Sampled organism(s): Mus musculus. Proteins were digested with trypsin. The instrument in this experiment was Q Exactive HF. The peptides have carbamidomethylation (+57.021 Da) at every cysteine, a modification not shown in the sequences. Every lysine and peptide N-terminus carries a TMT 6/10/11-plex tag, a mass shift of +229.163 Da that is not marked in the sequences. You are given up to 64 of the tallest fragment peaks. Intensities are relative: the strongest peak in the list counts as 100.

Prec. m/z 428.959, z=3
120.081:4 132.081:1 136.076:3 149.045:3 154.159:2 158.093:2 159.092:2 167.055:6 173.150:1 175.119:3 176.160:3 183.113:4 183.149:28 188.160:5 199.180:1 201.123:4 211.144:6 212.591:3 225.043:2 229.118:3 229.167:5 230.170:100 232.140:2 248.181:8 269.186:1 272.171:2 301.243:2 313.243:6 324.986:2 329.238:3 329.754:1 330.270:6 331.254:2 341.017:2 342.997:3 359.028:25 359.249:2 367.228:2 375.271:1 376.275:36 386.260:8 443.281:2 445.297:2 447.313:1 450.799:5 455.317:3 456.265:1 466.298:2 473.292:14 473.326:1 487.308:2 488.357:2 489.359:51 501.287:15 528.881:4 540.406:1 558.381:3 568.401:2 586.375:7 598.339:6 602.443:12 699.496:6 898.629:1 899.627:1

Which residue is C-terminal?
Lysine (K)

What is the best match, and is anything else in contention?
ATALPLLK
Probability: 99%

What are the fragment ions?
230.170 tag ion, 359.249 y1-NH3, 376.275 y1, 445.297 a3, 473.292 b3, 489.359 y2, 558.381 a4, 586.375 b4, 602.443 y3, 699.496 y4

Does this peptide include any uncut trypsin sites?
Missed cleavages: none.

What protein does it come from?
RNA 3'-terminal phosphate cyclase-like protein (Rcl1, Q9JJT0), residues 134 to 141.

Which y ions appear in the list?
y1, y2, y3 and y4.

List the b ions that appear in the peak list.
b3 and b4.